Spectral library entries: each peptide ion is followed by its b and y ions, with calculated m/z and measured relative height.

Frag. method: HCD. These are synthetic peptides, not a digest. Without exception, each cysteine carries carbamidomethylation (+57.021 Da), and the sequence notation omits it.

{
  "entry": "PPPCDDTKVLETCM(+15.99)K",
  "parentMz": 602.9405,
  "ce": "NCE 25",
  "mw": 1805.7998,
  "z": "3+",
  "masses": [147.113, 195.113, 448.714, 456.200, 505.734, 512.762, 555.227, 562.276, 563.286, 567.223, 620.799, 626.798, 682.250, 684.269, 758.328, 797.353, 806.854, 830.854, 855.381, 896.422, 911.393],
  "heights": [37, 79, 35, 98, 300, 20, 191, 135, 999, 99, 80, 88, 561, 318, 29, 540, 616, 56, 404, 314, 177],
  "ion": ["y1", "b2", "y7(2+)", "b8(2+)", "b9(2+)", "y8(2+)", "y4", "b10(2+)", "y9(2+)", "b5", "y10(2+)", "b11(2+)", "b6", "y5", "y12(2+)", "y6", "y13(2+)", "b14(2+)", "y14(2+)", "y7", "b8"]
}

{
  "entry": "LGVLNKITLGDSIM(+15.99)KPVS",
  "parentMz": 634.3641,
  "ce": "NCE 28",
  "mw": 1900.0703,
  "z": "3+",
  "masses": [106.050, 171.113, 205.118, 270.181, 302.171, 345.696, 383.265, 389.212, 420.271, 430.266, 497.308, 577.301, 625.403, 690.385, 702.892, 738.487, 759.913, 777.417, 816.455, 839.535, 865.990, 892.444, 894.500, 949.466, 952.619, 1062.550, 1163.598, 1211.699, 1276.682],
  "heights": [163, 642, 236, 999, 693, 155, 103, 340, 147, 564, 154, 884, 165, 364, 121, 320, 495, 617, 926, 688, 159, 306, 616, 863, 178, 281, 288, 117, 155],
  "ion": ["y1", "b2", "y2", "b3", "y3", "y6(2+)", "b4", "y7(2+)", "b8(2+)", "y4", "b5", "y5", "b6", "y6", "y13(2+)", "b7", "y14(2+)", "y7", "y15(2+)", "b8", "y16(2+)", "y8", "y17(2+)", "y9", "b9", "y10", "y11", "b12", "y12"]
}

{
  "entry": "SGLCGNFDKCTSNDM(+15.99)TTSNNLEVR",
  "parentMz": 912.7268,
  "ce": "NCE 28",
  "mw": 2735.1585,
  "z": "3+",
  "masses": [175.119, 258.145, 274.187, 403.230, 418.175, 516.314, 630.357, 744.400, 778.809, 831.432, 932.480, 1033.527, 1160.002, 1240.509],
  "heights": [299, 263, 439, 421, 242, 216, 184, 405, 229, 978, 999, 612, 409, 402],
  "ion": ["y1", "b3", "y2", "y3", "b4", "y4", "y5", "y6", "b14(2+)", "y7", "y8", "y9", "y20(2+)", "b11"]
}

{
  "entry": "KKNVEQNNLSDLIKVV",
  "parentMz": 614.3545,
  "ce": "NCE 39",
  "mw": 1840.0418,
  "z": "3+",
  "masses": [118.086, 129.102, 173.128, 186.124, 217.155, 257.197, 345.250, 364.208, 371.240, 421.230, 458.334, 470.309, 478.251, 534.793, 599.351, 635.823, 686.445, 692.365, 727.410, 773.477, 841.453, 955.496],
  "heights": [58, 999, 20, 82, 103, 50, 239, 15, 28, 21, 41, 59, 60, 31, 62, 66, 15, 26, 52, 51, 48, 77],
  "ion": ["y1", "b2(2+)", "y3(2+)", "b3(2+)", "y2", "b2", "y3", "b6(2+)", "b3", "b7(2+)", "y4", "b4", "b8(2+)", "b9(2+)", "b5", "b11(2+)", "y6", "b12(2+)", "b6", "y7", "b7", "b8"]
}

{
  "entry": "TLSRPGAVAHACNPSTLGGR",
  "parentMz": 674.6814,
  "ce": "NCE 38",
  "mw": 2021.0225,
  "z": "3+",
  "masses": [175.119, 215.139, 232.140, 289.162, 344.193, 402.246, 458.272, 495.778, 503.294, 531.296, 585.278, 590.326, 668.333, 683.383, 687.378, 782.452, 801.421, 853.489, 961.452, 1032.489],
  "heights": [300, 82, 60, 57, 55, 49, 96, 187, 74, 166, 87, 123, 84, 125, 608, 228, 244, 999, 357, 423],
  "ion": ["y1", "b2", "y2", "y3", "y7(2+)", "y4", "b4", "b10(2+)", "y5", "b11(2+)", "y11(2+)", "y6", "b13(2+)", "b7", "y7", "b8", "y8", "b9", "y9", "y10"]
}

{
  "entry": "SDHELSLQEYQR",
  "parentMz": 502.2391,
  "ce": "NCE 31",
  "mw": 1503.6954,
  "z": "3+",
  "masses": [175.119, 233.624, 303.178, 335.146, 340.125, 362.175, 391.688, 418.717, 455.717, 466.241, 469.168, 582.252, 595.283, 669.284, 723.342, 782.368, 836.426, 910.427, 1039.469],
  "heights": [181, 31, 155, 23, 124, 33, 28, 4, 10, 545, 332, 257, 999, 523, 503, 97, 28, 34, 18],
  "ion": ["y1", "y3(2+)", "y2", "b6(2+)", "b3", "y5(2+)", "b7(2+)", "y6(2+)", "b8(2+)", "y3", "b4", "b5", "y4", "b6", "y5", "b7", "y6", "b8", "b9"]
}

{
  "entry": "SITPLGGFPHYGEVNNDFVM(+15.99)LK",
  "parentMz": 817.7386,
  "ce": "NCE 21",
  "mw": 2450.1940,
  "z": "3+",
  "masses": [147.113, 201.123, 260.197, 302.171, 399.224, 407.232, 506.301, 512.308, 569.329, 626.351, 653.369, 722.842, 728.367, 768.396, 773.419, 791.372, 839.898, 882.439, 899.923, 913.433, 941.943, 970.454, 996.482, 1026.996, 1075.522, 1095.550, 1096.510, 1126.046, 1153.052, 1281.614, 1444.678],
  "heights": [10, 395, 11, 437, 8, 11, 7, 35, 26, 8, 22, 15, 6, 11, 13, 7, 64, 24, 6, 23, 89, 256, 29, 78, 999, 11, 12, 288, 5, 15, 8],
  "ion": ["y1", "b2", "y2", "b3", "b4", "y3", "y4", "b5", "b6", "b7", "y5", "y12(2+)", "b14(2+)", "y6", "b8", "y13(2+)", "y14(2+)", "y7", "b17(2+)", "y15(2+)", "y16(2+)", "y17(2+)", "y8", "y18(2+)", "y19(2+)", "y9", "b20(2+)", "y20(2+)", "b21(2+)", "y11", "y12"]
}